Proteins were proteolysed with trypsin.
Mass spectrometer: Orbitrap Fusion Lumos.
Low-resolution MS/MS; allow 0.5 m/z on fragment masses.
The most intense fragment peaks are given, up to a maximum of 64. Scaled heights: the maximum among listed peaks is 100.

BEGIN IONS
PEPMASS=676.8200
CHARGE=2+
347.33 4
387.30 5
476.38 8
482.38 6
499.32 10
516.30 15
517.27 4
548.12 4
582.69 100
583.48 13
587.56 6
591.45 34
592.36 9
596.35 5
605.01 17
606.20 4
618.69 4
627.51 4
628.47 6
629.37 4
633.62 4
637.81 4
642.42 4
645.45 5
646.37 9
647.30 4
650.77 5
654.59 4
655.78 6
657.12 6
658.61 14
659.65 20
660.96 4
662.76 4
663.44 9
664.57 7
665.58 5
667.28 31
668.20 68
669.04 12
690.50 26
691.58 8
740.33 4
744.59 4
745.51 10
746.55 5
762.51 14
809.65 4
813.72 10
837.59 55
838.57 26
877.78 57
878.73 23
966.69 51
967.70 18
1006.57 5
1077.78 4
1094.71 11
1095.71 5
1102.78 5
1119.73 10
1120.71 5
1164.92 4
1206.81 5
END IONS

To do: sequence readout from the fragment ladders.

Given a precursor m/z of 676.8200 and a charge of 2+, the neutral mass equals 1351.625 Da.

y series, read from the C-terminus, beginning at water plus a proton (19.018):
y ion 347.33: +328.31 = unidentified residues
y ion 476.38: +129.05 = E
y ion 591.45: +115.07 = D
y ion 690.50: +99.05 = V
y ion 837.59: +147.09 = F
y ion 966.69: +129.10 = E
y ion 1094.71: +128.02 = K/Q
Step from the final y ion to the whole peptide (MH+): 257.92 = possibly E + E

The b series goes from the N-terminus, and its starting value is a proton (1.007):
b ion 387.30: +386.29 = unidentified residues
b ion 516.30: +129.00 = E
b ion 663.44: +147.14 = F
b ion 762.51: +99.07 = V
b ion 1006.57: +244.06 = a gap consistent with D + E, or F + P, or L/I + M, or M(+15.99) + P
b ion 1119.73: +113.16 = L/I
b ion 1206.81: +87.08 = S
MH+ - H2O - last b ion: 127.81 = K/Q

Putting the steps together: [257.92 Da](K/Q)EFVDELS(K/Q). This is not a full sequence. Each L may be isoleucine.

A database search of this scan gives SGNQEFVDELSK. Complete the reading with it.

The gap of 257.92 is SGN, calculated 258.096.
Total: 1351.626 Da calculated, 1351.625 Da from the precursor.

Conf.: 99%
Ions assigned: [(347.33, "y3"), (387.30, "b4"), (476.38, "y4"), (499.32, "b5-NH3"), (516.30, "b5"), (517.27, "b5 13C"), (548.12, "y9^2"), (591.45, "y5"), (592.36, "y5 13C"), (605.01, "y10^2"), (633.62, "y11^2"), (645.45, "b6-H2O"), (646.37, "b6-NH3"), (647.30, "b6-NH3 13C"), (663.44, "b6"), (668.20, "prec-H2O^2"), (690.50, "y6"), (691.58, "y6 13C"), (744.59, "b7-H2O"), (745.51, "b7-NH3"), (746.55, "b7-NH3 13C"), (762.51, "b7"), (837.59, "y7"), (838.57, "y7 13C"), (966.69, "y8"), (967.70, "y8 13C"), (1006.57, "b9"), (1094.71, "y9"), (1095.71, "y9 13C"), (1119.73, "b10"), (1120.71, "b10 13C"), (1206.81, "b11")]